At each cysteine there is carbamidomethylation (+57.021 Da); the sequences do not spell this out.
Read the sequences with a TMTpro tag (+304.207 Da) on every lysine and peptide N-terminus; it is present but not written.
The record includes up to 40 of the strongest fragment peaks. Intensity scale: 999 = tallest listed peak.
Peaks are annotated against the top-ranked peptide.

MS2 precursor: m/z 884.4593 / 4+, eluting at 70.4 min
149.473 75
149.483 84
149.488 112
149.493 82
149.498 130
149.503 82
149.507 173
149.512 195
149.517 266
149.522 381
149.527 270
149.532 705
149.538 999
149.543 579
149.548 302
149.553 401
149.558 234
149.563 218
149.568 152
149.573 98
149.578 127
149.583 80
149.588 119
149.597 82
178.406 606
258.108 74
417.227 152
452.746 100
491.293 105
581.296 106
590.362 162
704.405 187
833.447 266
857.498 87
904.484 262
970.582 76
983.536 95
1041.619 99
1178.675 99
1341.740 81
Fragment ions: 857.50 is y7, 970.58 is y8, 1041.62 is y9, 1178.68 is y10, 1341.74 is y11, 491.29 is b1, 590.36 is b2, 704.41 is b3, 833.45 is b4, 904.48 is b5
Call: WVNEAQEAASSDNIM[Oxidation]VQYHALGLLYHVR
Estimated probability: 90%
Not ruled out: none close
Mods: oxidation on M15; Calculated monoisotopic mass: 3533.7686 Da; Error: +11.2 ppm; Explained intensity: 17%; Bonds covered: 10 of 27; Protein match: Coatomer subunit gamma-1 (COPG1, Q9Y678); Position in protein: 177-204; Neutral mass: 3533.808 Da; Residues the ladder does not order: Q6-Q17, G22-R28

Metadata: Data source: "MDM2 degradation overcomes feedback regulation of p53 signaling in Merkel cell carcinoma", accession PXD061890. Source species: Homo sapiens. Digestion enzyme: trypsin. MS/MS on Orbitrap Fusion Lumos, fragmentation by HCD.